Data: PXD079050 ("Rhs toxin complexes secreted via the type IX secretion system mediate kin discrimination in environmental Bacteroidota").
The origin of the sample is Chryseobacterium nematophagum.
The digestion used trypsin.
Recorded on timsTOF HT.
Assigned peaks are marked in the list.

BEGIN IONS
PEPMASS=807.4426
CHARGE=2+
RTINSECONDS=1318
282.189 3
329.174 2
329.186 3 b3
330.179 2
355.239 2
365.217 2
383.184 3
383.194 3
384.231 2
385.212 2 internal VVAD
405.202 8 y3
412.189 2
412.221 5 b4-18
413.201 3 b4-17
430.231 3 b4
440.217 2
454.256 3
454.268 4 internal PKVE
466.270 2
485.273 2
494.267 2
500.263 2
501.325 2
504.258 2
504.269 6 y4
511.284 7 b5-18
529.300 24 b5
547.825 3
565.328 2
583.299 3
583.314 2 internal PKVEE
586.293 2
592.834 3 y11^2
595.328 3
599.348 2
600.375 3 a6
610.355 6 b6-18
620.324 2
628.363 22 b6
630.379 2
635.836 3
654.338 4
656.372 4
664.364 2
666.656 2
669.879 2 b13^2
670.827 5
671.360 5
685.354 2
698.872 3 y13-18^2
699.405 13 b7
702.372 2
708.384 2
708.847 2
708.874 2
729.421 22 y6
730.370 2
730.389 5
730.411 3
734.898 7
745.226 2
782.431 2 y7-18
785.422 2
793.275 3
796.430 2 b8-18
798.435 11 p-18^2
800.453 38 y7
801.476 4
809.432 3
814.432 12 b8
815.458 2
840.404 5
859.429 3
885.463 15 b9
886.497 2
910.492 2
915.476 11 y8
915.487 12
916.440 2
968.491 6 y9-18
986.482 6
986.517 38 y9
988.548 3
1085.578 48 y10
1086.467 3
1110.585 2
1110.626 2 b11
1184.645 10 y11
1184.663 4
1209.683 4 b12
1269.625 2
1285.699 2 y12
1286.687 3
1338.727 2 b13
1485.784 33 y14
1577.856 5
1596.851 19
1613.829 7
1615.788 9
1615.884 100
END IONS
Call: KAETVVADAPKVEEK
Estimated confidence: very strong
Mods: none; Calculated mass: 1612.8672 Da; Mass error: +2.1 ppm; Share of listed intensity explained: 54%; Backbone bonds with an ion: 11 of 14